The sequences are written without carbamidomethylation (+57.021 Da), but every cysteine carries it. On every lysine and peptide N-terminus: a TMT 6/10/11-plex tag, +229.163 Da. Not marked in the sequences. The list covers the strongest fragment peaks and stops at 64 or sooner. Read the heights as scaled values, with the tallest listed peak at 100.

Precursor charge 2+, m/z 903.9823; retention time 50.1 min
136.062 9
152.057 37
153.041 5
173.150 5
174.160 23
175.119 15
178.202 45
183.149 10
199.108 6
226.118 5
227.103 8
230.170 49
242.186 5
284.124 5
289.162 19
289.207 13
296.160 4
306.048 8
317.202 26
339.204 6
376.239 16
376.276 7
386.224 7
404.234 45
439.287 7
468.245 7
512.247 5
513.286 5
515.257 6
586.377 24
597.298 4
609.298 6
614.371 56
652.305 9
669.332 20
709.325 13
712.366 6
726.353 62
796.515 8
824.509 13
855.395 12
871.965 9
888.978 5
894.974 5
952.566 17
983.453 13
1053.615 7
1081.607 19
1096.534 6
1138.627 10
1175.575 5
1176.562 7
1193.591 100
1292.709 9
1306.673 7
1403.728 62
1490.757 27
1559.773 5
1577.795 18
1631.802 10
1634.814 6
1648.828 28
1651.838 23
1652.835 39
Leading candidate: SSPLPLQEGPGPEGGR (confidence 0.99)
Elemental formula: C75[13C]4H128N21[15N]O26 | Theoretical neutral mass: 1805.9475 Da | Mass error: +1.4 ppm | Protein match: Coronin-7 (Coro7, Q9D2V7) | Residues: 665-680 | Species: Mus musculus | Neutral mass: 1805.950 Da | Stretches of unproven order: P10-G11, P12-E13
Explained peaks:
y1 175.119
internal-PE-CO 199.108
internal-PE 227.103
tag ion 230.170
internal-EGP 284.124
y3 289.162
a1 289.207
b1 317.202
internal-PLQ 339.204
a2 376.239
b2-H2O 386.224
b2 404.234
internal-PLQE 468.245
y5 515.257
a4 586.377
y12++ 597.298
b4 614.371
y7-NH3 652.305
y7 669.332
y8-NH3 709.325
y8 726.353
a6 796.515
b6 824.509
y9 855.395
precursor-H2O++ 894.974
b7 952.566
y10 983.453
a8 1053.615
b8 1081.607
y11 1096.534
b9 1138.627
y12-H2O 1175.575
y12-NH3 1176.562
y12 1193.591
b11 1292.709
y13 1306.673
y14 1403.728
y15 1490.757

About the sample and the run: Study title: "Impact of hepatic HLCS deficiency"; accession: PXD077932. The sample was taken from Mus musculus. The sample: run type: fraction series; material: liver; genotype: Hlcs floxed; time: 24 h fasted; tmt mix: eGFP-injected control and iCre-injected Hlcs liver knockout; fraction: 18. Digestion enzyme: trypsin. Instrument used: Orbitrap Fusion Lumos. Fragmentation used: HCD.